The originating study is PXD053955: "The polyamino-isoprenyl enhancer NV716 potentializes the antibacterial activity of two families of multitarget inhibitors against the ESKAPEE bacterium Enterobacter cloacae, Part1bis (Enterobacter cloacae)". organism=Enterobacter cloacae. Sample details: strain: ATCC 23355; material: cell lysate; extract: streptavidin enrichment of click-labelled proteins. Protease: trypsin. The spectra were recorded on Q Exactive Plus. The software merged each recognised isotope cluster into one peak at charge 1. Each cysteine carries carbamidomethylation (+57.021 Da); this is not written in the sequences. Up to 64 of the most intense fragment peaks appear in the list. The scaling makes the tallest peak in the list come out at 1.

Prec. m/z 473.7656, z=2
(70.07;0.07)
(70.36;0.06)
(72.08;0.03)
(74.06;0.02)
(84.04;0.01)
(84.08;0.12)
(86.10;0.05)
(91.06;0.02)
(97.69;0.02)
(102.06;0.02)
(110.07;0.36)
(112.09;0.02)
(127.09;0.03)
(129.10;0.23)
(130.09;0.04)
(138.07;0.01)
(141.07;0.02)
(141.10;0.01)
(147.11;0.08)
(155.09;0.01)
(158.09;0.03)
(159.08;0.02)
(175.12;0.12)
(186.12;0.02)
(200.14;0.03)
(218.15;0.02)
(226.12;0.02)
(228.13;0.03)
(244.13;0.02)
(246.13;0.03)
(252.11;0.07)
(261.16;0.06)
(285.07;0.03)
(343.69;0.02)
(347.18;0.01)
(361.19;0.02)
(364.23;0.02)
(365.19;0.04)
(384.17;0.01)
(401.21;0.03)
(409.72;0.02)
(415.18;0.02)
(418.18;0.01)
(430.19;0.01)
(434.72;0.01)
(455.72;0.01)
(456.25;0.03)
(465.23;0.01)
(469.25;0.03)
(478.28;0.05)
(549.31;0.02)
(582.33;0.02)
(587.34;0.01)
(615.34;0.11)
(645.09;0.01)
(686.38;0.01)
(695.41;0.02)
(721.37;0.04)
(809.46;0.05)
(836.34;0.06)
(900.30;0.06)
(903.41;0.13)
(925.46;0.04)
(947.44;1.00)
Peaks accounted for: 147.11 y1 +K, 261.16 y2 +N, 469.25 y4 +HA, 582.33 y5 +L, 695.41 y6 +L, 809.46 y7 +N, 252.11 b2 +HN, 365.19 b3 +L, 478.28 b4 +L, 615.34 b5 +H, 686.38 b6 +A, 343.69 b6++, 129.10 y1-H2O, 130.09 y1-NH3, 244.13 y2-NH3, 347.18 b3-H2O, 587.34 a5, 364.23 LLH internal, 84.08 immonium K-NH3, 86.10 immonium L/I, 110.07 immonium H
Call: HNLLHANK
Est. probability: 99%
Alternatives: none close
PTMs: none; Theoretical neutral mass: 945.5144 Da; Backbone bonds with an ion: 7 of 7; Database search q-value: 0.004; Protein: Uncharacterized protein (HWQ14_22900, A0A7H8UKB6); Residues: 134-141; Neutral mass: 945.517 Da; Order not shown by the fragments: none